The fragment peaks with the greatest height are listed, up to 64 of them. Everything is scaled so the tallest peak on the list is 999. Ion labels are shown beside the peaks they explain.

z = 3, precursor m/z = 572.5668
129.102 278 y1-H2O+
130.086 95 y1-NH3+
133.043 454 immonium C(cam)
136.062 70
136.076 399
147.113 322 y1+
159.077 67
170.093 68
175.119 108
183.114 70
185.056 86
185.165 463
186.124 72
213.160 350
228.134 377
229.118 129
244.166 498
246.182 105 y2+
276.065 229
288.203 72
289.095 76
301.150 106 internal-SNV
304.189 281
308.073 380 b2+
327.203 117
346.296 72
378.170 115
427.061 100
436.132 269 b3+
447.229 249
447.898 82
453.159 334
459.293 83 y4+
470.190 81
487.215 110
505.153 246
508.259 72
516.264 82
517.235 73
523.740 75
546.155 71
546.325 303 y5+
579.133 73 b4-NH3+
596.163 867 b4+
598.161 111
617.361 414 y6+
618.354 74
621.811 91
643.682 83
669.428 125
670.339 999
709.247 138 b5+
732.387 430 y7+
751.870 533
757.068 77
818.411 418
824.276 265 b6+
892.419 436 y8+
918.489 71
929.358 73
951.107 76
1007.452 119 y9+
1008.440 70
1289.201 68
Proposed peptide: M(ox)C(cam)QC(cam)LDC(cam)DASNVVK
Confidence: almost certain, 99%
Modifications: oxidation on M1, carbamidomethylation on C2, carbamidomethylation on C4 and carbamidomethylation on C7; Theoretical neutral mass: 1714.6783 Da; Precursor mass error: +0.2 ppm; Bond coverage: 11 of 13; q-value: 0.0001; Protein match: Proline--tRNA ligase (proS, P73942); Residues: 268-281; Species: Synechocystis sp.; Precursor neutral mass: 1714.679 Da

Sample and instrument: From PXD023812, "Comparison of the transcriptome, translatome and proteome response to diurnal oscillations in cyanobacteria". This one is from Synechocystis sp. PCC 6803 substr. GT-I. Sample details: strain: PCC 6803 substrain GT-I; material: cells; medium: BG-11; setting: turbidostat photobioreactor, artificial day-night light regime, 7% CO2. The protease here was trypsin. Recorded with HCD fragmentation (instrument: Q Exactive HF).